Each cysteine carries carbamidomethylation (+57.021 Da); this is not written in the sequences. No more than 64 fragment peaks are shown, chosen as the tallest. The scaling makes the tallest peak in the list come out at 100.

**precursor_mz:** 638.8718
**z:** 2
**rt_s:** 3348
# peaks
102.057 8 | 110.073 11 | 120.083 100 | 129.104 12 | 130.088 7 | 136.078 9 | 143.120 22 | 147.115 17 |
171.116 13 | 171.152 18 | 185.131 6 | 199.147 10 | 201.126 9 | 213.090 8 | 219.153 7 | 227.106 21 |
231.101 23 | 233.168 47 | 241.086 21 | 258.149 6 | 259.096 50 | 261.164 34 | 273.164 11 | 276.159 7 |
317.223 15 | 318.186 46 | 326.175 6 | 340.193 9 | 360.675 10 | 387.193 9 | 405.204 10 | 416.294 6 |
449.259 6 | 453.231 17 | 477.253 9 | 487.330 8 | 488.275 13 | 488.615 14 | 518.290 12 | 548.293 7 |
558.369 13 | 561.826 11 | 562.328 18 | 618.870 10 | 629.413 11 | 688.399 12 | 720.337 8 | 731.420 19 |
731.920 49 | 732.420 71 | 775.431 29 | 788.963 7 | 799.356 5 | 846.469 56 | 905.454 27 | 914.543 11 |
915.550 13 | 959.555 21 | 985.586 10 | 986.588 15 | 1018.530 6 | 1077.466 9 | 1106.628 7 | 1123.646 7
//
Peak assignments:
147.115 y1 +K
276.159 y2 +E
405.204 y3 +E
518.290 y4 +I
688.399 y6 +GI
775.431 y7 +S
846.469 y8 +A
959.555 y9 +I
1106.628 y10 +F
171.116 b2 +GL
318.186 b3 +F
129.104 y1-H2O
130.088 y1-NH3
258.149 y2-H2O
387.193 y3-H2O
143.120 a2
102.057 imm. E
120.083 imm. F
Putative IDs:
- GLFIASGIIEEK (0.99)
Mods: none
Monoisotopic mass: 1275.7075 Da
Precursor mass error: +16.9 ppm
Intensity explained: 35%
Bond coverage: 9 of 11
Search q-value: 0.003
Protein match: Ribosomal protein L11 methyltransferase (prmA, A0A1D2L8J4)
Location: 269-280
Taxon: Brochothrix thermosphacta
Order not shown by the fragments: G1-L2, G7-I8

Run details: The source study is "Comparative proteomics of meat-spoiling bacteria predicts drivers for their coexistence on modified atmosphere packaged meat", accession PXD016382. The sample: material: bacterial cells; medium: meat simulation medium; time: exponential growth phase. Enzymatic digestion was performed using trypsin. Spectra were recorded on Q Exactive HF-X using HCD fragmentation.